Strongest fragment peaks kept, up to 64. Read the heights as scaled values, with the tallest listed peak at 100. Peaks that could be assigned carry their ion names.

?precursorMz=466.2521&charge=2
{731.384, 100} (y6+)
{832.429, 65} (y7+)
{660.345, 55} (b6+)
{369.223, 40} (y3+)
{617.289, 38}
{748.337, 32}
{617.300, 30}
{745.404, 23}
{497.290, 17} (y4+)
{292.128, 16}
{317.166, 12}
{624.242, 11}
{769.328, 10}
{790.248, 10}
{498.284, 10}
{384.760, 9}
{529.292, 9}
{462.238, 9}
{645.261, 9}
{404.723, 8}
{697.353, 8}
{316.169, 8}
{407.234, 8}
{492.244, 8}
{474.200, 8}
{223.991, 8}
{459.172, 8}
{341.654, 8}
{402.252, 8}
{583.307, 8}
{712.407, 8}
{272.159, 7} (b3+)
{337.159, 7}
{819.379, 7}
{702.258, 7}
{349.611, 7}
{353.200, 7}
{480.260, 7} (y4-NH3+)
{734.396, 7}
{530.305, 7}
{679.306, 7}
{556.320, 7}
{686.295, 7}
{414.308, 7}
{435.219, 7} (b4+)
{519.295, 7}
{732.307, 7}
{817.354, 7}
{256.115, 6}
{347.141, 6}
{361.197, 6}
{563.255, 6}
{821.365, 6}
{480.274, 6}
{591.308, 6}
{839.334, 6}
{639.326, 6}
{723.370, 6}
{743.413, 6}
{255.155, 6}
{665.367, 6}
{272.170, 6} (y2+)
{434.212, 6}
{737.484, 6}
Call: VTAYQPPR
Est. probability: 0.99
Calculated monoisotopic mass: 930.4923 Da | Explained intensity: 37% | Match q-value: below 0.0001 | Protein: OAR protein (CCNA_00974, A0A0H3C6X0) | Protein's organism: Caulobacter vibrioides | Precursor neutral mass: 930.490 Da | Residues whose order the peaks leave open: P7-R8
Likely also present: LAMAEAGNR/2 at m/z 466.74, with b3+ 316.17, y6+ 617.30, y7+ 748.34, y8+ 819.38

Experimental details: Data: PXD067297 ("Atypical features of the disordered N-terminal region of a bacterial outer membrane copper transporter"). Sample species: Caulobacter vibrioides NA1000. Sample conditions: strain: NA1000; medium: PYE. Proteins were subjected to digestion with trypsin. Instrument used: timsTOF Pro.